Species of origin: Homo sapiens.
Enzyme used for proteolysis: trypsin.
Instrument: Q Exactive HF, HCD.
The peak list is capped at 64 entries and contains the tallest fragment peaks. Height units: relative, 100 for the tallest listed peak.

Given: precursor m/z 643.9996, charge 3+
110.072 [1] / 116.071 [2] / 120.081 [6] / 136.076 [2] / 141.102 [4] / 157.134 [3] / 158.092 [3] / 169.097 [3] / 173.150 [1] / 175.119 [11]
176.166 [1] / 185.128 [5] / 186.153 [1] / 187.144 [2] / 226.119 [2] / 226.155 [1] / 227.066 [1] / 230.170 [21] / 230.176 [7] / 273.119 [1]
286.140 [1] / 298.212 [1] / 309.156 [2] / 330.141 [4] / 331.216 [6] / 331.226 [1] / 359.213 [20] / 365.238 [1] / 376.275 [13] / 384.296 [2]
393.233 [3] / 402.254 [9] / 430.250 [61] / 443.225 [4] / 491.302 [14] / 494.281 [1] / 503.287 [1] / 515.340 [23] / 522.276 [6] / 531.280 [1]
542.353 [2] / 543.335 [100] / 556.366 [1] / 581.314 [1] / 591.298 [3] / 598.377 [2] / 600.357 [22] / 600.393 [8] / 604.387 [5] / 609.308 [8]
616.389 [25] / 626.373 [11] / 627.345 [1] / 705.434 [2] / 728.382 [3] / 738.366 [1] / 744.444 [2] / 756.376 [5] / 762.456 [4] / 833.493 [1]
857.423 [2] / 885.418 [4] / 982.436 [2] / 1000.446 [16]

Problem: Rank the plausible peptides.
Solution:
#1 [+229.1629]-YESFEDPAGTIDK[+229.1629], 99%

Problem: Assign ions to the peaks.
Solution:
  376.275 y_1
  491.302 y_2
  604.387 y_3
  705.434 y_4
  762.456 y_5
  833.493 y_6
  393.233 b_1
  522.276 b_2
  609.308 b_3
  756.376 b_4
  885.418 b_5
  1000.446 b_6
  744.444 y_5-H2O
  591.298 b_3-H2O
  738.366 b_4-H2O
  982.436 b_6-H2O
  365.238 a_1
  494.281 a_2
  581.314 a_3
  728.382 a_4
  857.423 a_5
  226.119 internal PAG
  120.081 imm(F)
  136.076 imm(Y)
  230.170 whole tag

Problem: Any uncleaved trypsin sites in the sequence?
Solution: Missed sites: 0.

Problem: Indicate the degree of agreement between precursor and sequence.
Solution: The error is -0.2 ppm relative to the theoretical m/z of 643.9997.

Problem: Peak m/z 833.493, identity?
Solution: The signal at m/z 833.493 corresponds to y_6, namely the last 6 residues (AGTIDK), charge 1+.